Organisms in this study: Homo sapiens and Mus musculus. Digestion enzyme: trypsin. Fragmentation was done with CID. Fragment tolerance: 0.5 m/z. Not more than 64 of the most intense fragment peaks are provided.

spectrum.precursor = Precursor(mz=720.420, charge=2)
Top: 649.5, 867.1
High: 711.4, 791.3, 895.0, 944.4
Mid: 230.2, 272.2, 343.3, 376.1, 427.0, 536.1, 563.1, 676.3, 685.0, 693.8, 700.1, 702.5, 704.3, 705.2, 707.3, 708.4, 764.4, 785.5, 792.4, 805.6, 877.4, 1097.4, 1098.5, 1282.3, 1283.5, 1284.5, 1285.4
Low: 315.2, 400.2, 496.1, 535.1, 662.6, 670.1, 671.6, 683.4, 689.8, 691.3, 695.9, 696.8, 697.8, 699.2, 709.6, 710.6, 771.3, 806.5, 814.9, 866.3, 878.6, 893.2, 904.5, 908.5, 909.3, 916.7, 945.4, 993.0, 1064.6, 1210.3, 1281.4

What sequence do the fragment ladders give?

The precursor ion (m/z 720.420, charge 2+) has a neutral mass of 1438.825 Da.

y ions in order from the C-terminus, measured from water plus a proton (19.018):
y1 376.1: +357.1 = K(+229.16)
y2 536.1: +160.0 = C(+57.02)
y3 649.5: +113.4 = L/I
y4 764.4: +114.9 = D
y5 877.4: +113.0 = L/I
y7 1097.4: +220.0 = a gap that could be G + Y
MH+ - last y ion: 342.4 = L/I with the terminal +229.16

b ladder as read from the N-terminus, with a proton (1.007) as the base:
b1 343.3: +342.3 = L/I with the terminal +229.16
b2 400.2: +56.9 = G
b3 563.1: +162.9 = Y
b4 676.3: +113.2 = L/I
b5 791.3: +115.0 = D
b6 904.5: +113.2 = L/I
b7 1064.6: +160.1 = C(+57.02)
Remainder from the last b ion to MH+ minus water: 357.2 = K(+229.16)

Match = [+229.1629]-LGYLDLC[+57.0215]K[+229.1629], mass (calc.) = 1438.826 Da. The steps do not tell L from I, so the letters chosen there are not shown by the ladders.

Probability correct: 0.99
Peaks accounted for:
- y1, 376.1
- y2, 536.1
- y3, 649.5
- y4, 764.4
- y5, 877.4
- y7, 1097.4
- b1, 343.3
- b2, 400.2
- b3, 563.1
- b4, 676.3
- b5, 791.3
- b6, 904.5
- b7, 1064.6
- a1, 315.2
- a3, 535.1
- parent-H2O 2+, 711.4
- b5 isotope, 792.4
- y7 isotope, 1098.5